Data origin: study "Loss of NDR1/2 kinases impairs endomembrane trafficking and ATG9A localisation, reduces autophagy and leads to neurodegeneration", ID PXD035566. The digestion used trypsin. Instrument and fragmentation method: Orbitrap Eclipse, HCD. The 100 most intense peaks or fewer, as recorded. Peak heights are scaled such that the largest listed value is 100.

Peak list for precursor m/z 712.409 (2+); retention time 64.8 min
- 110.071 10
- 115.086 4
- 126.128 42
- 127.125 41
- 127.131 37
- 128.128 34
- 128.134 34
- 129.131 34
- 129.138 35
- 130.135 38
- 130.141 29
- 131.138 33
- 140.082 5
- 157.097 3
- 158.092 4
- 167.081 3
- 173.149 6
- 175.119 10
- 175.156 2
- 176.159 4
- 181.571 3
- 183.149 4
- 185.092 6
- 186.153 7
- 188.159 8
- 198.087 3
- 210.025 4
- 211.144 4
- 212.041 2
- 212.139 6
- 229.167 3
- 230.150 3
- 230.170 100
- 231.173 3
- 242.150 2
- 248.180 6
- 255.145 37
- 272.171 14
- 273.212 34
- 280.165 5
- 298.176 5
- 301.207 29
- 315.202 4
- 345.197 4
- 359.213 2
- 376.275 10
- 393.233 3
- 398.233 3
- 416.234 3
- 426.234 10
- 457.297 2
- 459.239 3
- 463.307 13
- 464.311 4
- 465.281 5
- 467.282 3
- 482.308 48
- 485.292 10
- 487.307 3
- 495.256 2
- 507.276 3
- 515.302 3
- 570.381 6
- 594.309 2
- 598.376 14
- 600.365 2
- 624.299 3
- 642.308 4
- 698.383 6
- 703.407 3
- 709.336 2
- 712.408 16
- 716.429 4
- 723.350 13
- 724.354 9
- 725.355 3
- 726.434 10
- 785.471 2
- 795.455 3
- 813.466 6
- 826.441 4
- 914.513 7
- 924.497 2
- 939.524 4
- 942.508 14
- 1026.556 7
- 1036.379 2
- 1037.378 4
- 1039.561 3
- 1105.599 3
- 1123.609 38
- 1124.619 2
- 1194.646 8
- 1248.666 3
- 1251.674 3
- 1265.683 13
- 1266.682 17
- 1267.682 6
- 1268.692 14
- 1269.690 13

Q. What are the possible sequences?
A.
  [+229.1629]-APSLQSEPLPR, 0.99

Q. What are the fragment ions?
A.
- tag reporter, 126.128
- tag reporter, 127.125
- tag reporter, 127.131
- tag reporter, 128.128
- tag reporter, 128.134
- tag reporter, 129.131
- tag reporter, 129.138
- tag reporter, 130.135
- tag reporter, 130.141
- tag reporter, 131.138
- PS-CO internal, 157.097
- y1-NH3, 158.092
- PS-H2O internal, 167.081
- y1, 175.119
- PL-CO internal, 183.149
- PS internal, 185.092
- PL internal, 211.144
- intact tag, 230.170
- intact tag M+1, 231.173
- LQ internal, 242.150
- y2-NH3, 255.145
- y2, 272.171
- a1, 273.212
- PSL-H2O internal, 280.165
- PSL internal, 298.176
- b1, 301.207
- PSLQ internal, 426.234
- a3, 457.297
- y4-NH3, 465.281
- b3-H2O, 467.282
- y4, 482.308
- b3, 485.292
- a4, 570.381
- b4, 598.376
- PSLQSE internal, 642.308
- y6, 698.383
- prec-H2O 2+, 703.407
- prec 2+, 712.408
- b5, 726.434
- a6, 785.471
- b6-H2O, 795.455
- b6, 813.466
- y7, 826.441
- a7, 914.513
- b7-H2O, 924.497
- y8, 939.524
- b7, 942.508
- y9, 1026.556
- b8, 1039.561
- y10-H2O, 1105.599
- y10, 1123.609
- y10 M+1, 1124.619

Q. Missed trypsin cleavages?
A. Zero.